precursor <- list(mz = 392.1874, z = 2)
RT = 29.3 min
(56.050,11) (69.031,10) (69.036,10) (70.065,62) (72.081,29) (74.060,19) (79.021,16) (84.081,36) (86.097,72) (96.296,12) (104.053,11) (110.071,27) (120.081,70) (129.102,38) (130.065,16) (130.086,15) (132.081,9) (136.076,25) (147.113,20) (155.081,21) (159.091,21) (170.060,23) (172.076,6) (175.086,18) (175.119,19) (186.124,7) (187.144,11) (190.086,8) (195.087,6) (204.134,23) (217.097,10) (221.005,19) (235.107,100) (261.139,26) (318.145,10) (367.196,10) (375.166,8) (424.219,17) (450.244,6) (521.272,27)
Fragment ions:
mz,ion
147.113,y1
204.134,y2
367.196,y3
424.219,y4
521.272,y5
261.139,y5(2+)
129.102,y1-18
130.086,y1-17
186.124,y2-18
235.107,a2
155.081,internal PG
318.145,internal PGY
375.166,internal PGYG
70.065,imm P
84.081,imm K-17
120.081,imm F
136.076,imm Y
Putative peptide: DFPGYGK, 99%
Chemical formula: C37H50N8O11 | Intensity explained: 57% | Bond coverage: 5 of 6 | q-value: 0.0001 | Observed mass: 782.360 Da | Residues the ladder does not order: D1-F2

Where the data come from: Sample origin: Escherichia coli. Protein digestion was performed with trypsin. Which instrument and fragmentation? Q Exactive and HCD.